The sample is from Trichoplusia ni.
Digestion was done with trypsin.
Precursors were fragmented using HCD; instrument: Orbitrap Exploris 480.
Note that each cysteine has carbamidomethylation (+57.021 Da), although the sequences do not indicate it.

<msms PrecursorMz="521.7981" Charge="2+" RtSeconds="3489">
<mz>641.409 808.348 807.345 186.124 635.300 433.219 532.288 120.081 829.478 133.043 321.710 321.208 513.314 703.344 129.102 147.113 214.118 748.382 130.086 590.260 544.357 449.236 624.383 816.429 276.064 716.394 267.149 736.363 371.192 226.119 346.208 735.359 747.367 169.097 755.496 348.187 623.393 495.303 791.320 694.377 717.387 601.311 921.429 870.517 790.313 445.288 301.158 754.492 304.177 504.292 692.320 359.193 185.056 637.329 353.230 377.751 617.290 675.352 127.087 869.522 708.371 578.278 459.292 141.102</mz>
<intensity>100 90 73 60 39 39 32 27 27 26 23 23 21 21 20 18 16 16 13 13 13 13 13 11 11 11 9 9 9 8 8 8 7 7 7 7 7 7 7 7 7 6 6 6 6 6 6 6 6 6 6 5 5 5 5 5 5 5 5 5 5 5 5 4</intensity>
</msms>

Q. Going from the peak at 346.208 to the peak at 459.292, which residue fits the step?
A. Difference 113.084, in line with leucine or isoleucine (L/I) (residue mass 113.084).

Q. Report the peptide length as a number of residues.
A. It has 9 residues.

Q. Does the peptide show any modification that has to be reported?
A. Modifications to report: none.

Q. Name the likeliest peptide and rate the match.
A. NVLEQIAQK
Confidence in the match: 99%
Other contenders: none close

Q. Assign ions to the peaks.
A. 129.102 -> y1-H2O, 130.086 -> y1-NH3, 147.113 -> y1, 186.124 -> a2, 214.118 -> b2, 346.208 -> y3, 459.292 -> y4, 716.394 -> y6, 829.478 -> y7

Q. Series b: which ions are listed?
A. b2.

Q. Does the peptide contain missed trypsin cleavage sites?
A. None present.

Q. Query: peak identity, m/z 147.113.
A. That's y1 at m/z 147.113, in other words the last residue (K), charge 1+.

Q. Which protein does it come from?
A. Bromodomain-containing protein DDB_G0270170-like isoform X1 (LOC113495553, A0A7E5VPM1), residues 337 to 345 (shared; other genes: 1).